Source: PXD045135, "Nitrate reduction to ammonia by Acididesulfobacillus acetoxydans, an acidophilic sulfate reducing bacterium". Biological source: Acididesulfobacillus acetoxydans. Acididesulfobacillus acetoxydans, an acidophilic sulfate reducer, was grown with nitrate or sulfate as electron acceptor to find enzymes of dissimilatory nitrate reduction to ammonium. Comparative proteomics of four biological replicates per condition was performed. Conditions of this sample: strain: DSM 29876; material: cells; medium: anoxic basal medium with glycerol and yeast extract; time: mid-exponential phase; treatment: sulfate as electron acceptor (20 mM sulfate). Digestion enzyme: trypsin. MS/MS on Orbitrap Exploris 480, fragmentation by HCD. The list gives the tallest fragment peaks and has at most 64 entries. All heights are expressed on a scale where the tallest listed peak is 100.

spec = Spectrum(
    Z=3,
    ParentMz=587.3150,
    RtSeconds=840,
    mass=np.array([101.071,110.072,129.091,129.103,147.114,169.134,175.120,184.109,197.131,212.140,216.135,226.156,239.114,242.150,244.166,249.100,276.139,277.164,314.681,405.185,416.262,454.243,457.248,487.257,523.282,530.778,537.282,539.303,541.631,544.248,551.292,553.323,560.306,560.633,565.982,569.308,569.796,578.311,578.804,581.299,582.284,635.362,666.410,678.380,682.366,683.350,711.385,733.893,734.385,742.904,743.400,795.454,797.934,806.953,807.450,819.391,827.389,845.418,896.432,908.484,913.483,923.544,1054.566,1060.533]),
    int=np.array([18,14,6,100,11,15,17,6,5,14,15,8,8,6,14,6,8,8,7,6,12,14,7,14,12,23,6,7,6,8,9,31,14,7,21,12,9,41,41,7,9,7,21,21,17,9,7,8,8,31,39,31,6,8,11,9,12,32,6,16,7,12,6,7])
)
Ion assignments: 175.120 = y1 +R, 416.262 = y3 +QI, 553.323 = y4 +H, 277.164 = y4 2+, 666.410 = y5 +I, 795.454 = y6 +E, 923.544 = y7 +K, 578.311 = y9 2+ +TM, 678.380 = y11 2+ +SL, 742.904 = y12 2+ +E, 806.953 = y13 2+ +K, 276.139 = b2 +M(ox)K, 405.185 = b3 +E, 569.308 = y9-H2O 2+, 569.796 = y9-NH3 2+, 733.893 = y12-H2O 2+, 734.385 = y12-NH3 2+, 797.934 = y13-H2O 2+, 212.140 = b2-CH4SO, 565.982 = precursor-CH4SO 3+, 581.299 = precursor-H2O 3+, 101.071 = immonium Q, 110.072 = immonium H, 743.400 = y12 2+ isotope, 807.450 = y13 2+ isotope
Likeliest peptide: M(ox)KESLTMKEIHQIR, probability 0.99
PTMs: oxidation on M1; Elemental formula: C74H130N22O23S2; Matched intensity: 44%; Bond coverage: 10 of 13; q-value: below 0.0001; Stretches of unproven order: S4-L5, T6-M7, Q12-I13